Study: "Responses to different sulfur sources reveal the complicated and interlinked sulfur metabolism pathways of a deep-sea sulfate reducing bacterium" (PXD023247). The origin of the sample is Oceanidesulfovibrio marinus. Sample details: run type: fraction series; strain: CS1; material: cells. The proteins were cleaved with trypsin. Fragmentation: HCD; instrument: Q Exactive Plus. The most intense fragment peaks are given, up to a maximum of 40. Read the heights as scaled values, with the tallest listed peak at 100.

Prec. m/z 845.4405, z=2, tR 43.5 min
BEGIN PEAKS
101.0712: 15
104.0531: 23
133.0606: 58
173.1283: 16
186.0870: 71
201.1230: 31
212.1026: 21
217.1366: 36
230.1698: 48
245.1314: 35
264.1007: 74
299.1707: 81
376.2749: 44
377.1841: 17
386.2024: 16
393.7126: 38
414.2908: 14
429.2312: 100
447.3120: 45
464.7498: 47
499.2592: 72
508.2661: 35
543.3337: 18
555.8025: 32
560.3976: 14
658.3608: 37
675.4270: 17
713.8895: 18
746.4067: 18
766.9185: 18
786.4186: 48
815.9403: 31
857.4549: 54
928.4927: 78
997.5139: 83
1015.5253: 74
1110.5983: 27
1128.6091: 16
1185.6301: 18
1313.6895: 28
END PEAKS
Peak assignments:
133.0606 y1 +N
264.1007 y2 +M
377.1841 y3 +I
414.2908 b2 +[+229.1629]-AL
543.3337 b3 +E
658.3608 b4 +D
786.4186 b5 +Q
857.4549 b6 +A
928.4927 b7 +A
1015.5253 b8 +S
1128.6091 b9 +I
1185.6301 b10 +G
1313.6895 b11 +Q
997.5139 b8-H2O
1110.5983 b9-H2O
173.1283 internal SI-CO
186.0870 internal GQ
201.1230 internal SI
217.1366 internal IM-CO
245.1314 internal IM
299.1707 internal IGQ
386.2024 internal SIGQ
101.0712 imm Q
104.0531 imm M
230.1698 tag ion
Best hit: [+229.1629]-ALEDQAASIGQIMN
Probability correct: 99%
Formula: C68[13C]4H121N18[15N]O25S
Theoretical neutral mass: 1688.8606 Da
Mass error: +3.4 ppm
Share of listed intensity explained: 65%
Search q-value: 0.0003